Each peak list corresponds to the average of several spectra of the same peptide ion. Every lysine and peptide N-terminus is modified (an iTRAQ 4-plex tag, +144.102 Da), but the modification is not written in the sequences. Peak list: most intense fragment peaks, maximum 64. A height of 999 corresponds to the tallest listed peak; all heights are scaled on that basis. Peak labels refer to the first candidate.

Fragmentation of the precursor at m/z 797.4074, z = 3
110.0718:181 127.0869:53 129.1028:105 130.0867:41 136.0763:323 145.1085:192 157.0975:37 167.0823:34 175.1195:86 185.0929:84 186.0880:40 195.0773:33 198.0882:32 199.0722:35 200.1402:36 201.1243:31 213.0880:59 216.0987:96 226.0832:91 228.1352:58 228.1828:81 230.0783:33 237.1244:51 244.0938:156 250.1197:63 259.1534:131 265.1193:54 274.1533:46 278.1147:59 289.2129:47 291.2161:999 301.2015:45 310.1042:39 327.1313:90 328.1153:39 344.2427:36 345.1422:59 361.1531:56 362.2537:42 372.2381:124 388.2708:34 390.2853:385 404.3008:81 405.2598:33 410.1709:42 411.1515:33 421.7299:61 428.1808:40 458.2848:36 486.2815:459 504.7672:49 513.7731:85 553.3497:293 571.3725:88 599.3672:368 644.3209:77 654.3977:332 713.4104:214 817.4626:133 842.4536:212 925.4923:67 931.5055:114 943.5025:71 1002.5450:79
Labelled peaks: y1 (291.2161), b3 (486.2815), y2 (390.2853), b4 (599.3672), y4 (654.3977), imm(Y) (136.0763), y3 (553.3497), b5 (713.4104), b6 (842.4536), whole tag (145.1085), internal NE (244.0938), y5 (817.4626), b1 (259.1534), b2 (372.2381), y6 (931.5055), internal TN (216.0987), internal NE-H2O (226.0832), internal NET-H2O (327.1313), a4 (571.3725), y7 (1002.5450), b7 (943.5025), b7-H2O (925.4923), internal NY-CO (250.1197), internal NET (345.1422), internal NY (278.1147), internal IN (228.1352), internal YT (265.1193), internal YT-CO (237.1244), internal YTY-H2O (410.1709), internal YTY (428.1808), internal AN (186.0880), a2 (344.2427), internal IN-CO (200.1402), a3 (458.2848), internal TN-H2O (198.0882)
Interpretation: NININETTNETANYTYVK
P(correct): 99%
Competing matches: nothing close
Molecular formula: C98[13C]6H164N26[15N]2O36
Calculated mass: 2389.2005 Da
Intensity explained: 77%
Order not fixed by the main ion series: T8-T11

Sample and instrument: The sample derives from Plasmodium falciparum. Method used for fragmentation: HCD.